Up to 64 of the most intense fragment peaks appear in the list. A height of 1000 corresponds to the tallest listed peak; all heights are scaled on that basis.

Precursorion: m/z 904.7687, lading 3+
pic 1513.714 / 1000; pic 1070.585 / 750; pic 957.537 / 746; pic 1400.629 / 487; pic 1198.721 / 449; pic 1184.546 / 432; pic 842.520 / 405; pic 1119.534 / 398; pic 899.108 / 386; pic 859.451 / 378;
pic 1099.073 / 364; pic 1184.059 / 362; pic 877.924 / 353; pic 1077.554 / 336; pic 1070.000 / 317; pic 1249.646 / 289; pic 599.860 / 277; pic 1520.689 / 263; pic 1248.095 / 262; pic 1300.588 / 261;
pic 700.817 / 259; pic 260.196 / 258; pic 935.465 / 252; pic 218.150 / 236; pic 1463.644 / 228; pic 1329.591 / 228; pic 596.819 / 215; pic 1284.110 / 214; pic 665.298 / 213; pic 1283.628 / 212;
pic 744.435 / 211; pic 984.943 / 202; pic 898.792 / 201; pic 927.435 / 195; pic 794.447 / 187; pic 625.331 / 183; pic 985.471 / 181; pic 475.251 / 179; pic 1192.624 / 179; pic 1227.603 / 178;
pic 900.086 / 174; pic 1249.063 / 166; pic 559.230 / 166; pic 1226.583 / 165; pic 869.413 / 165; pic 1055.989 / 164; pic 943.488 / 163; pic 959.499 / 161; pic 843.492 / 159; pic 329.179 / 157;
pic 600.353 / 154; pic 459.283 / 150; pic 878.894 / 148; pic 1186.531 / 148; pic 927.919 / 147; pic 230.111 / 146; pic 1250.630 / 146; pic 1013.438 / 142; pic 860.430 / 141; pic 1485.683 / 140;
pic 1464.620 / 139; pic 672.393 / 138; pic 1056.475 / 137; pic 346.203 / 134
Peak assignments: {"218.150": "y2", "346.203": "y3", "475.251": "y4", "744.435": "y7", "859.451": "y8", "1192.624": "y11", "596.819": "y11^2+", "1249.646": "y12", "625.331": "y12^2+", "1186.531": "b10", "1300.588": "b11", "1463.644": "b12", "1520.689": "b13", "927.435": "b16^2+", "984.943": "b17^2+", "1013.438": "b18^2+", "1070.000": "b19^2+", "1119.534": "b20^2+", "1184.059": "b21^2+", "1248.095": "b22^2+", "1283.628": "b23^2+", "329.179": "y3-NH3", "1077.554": "y10-H2O", "899.108": "precursor-NH3^3+"}
Possible identities:
  GMQELRDELNNYGPHVDGLVEQAK | 0.90
Elemental formula: C115H182N34O40S
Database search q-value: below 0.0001
Taxon: Nasonia vitripennis
Stretches of unproven order: G1-N10, P14-V16
Probably mixed in: TDDQVVQREEEAIKIDGLNVAQIK (3+), giving y2 260.196, y9 957.537, y11 1198.721, b11 1329.591, b12 1400.629, b13 1513.714

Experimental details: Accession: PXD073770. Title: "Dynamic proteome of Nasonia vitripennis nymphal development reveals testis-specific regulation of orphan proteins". Organism(s): Nasonia vitripennis. Proteolytic enzyme: trypsin. Instrument used: Q Exactive HF.